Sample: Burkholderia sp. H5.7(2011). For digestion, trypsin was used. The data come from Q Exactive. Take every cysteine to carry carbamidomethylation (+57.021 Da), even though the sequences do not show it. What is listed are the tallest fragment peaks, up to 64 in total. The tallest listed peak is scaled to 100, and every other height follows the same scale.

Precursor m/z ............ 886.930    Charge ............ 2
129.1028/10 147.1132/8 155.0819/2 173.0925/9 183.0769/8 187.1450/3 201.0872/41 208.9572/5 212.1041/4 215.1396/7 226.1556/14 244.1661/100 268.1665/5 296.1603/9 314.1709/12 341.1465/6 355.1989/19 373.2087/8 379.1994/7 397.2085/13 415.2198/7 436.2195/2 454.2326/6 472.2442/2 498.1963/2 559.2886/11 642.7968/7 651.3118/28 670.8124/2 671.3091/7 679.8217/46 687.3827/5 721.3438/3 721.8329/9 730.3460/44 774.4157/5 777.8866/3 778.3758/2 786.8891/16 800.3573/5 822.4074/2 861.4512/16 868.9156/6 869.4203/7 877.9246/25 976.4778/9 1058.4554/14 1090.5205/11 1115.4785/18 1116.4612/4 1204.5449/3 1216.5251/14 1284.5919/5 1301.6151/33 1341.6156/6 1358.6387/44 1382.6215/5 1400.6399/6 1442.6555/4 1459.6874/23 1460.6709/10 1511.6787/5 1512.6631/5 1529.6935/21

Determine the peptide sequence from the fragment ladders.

From precursor m/z 886.930 and charge 2+, the neutral mass comes to 1771.845 Da.

y series | from C-terminus | start H2O + H+ (19.018):
y1 147.1132: +128.0954 = K
y2 244.1661: +97.0529 = P
y3 373.2087: +129.0426 = E
y4 559.2886: +186.0799 = W
y5 687.3827: +128.0941 = K
y6 774.4157: +87.0330 = S
y7 861.4512: +87.0355 = S
y8 976.4778: +115.0266 = D
y9 1090.5205: +114.0427 = N
y11 1301.6151: +211.0946 = perhaps N + P (order unknown)
y12 1358.6387: +57.0236 = G
y13 1459.6874: +101.0487 = T
Beyond the last y ion, up to the whole peptide (MH+): 313.17 = a stretch that the mass alone does not identify

For the b series, read from the N-terminus and start from a proton (1.007):
b2 201.0872: +200.0799 = perhaps A + E (order unknown)
b3 314.1709: +113.0837 = L/I
b4 415.2198: +101.0489 = T
b5 472.2442: +57.0244 = G
b ion 1400.6399: +928.3957 = a stretch that the mass alone does not identify
b ion 1529.6935: +129.0536 = E
MH+ less water exceeds the last b ion by 225.15, corresponding to perhaps K + P (order unknown)

From these steps alone: [gap 200.0799]LTG[gap 211.0946]NDSSKWEPK. L is written for L/I.

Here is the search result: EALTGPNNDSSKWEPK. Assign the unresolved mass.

EA weighs 200.080, for the gap of 200.0799.
PN weighs 211.096, for the gap of 211.0946.
Total: 1771.838 Da calculated, 1771.845 Da from the precursor.

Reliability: firm, 99%
Annotated peaks: 129.1028 (y1-H2O), 147.1132 (y1), 155.0819 (int. GP), 173.0925 (a2), 183.0769 (b2-H2O), 187.1450 (int. LT-CO), 201.0872 (b2), 212.1041 (int. PN), 215.1396 (int. LT), 226.1556 (y2-H2O), 244.1661 (y2), 296.1603 (b3-H2O), 314.1709 (b3), 355.1989 (y3-H2O), 373.2087 (y3), 397.2085 (b4-H2O), 415.2198 (b4), 454.2326 (b5-H2O), 472.2442 (b5), 559.2886 (y4), 642.7968 (y11-NH3^2), 651.3118 (y11^2), 670.8124 (y12-H2O^2), 671.3091 (y12-NH3^2), 679.8217 (y12^2), 687.3827 (y5), 721.3438 (y13-H2O^2), 721.8329 (y13-NH3^2), 730.3460 (y13^2), 774.4157 (y6), 777.8866 (y14-H2O^2), 778.3758 (y14-NH3^2), 786.8891 (y14^2), 822.4074 (y15^2), 861.4512 (y7), 877.9246 (precursor-H2O^2), 976.4778 (y8), 1090.5205 (y9), 1284.5919 (y11-NH3), 1301.6151 (y11), 1341.6156 (y12-NH3), 1358.6387 (y12), 1400.6399 (b13), 1442.6555 (y13-NH3), 1459.6874 (y13), 1511.6787 (b14-H2O), 1512.6631 (b14-NH3), 1529.6935 (b14)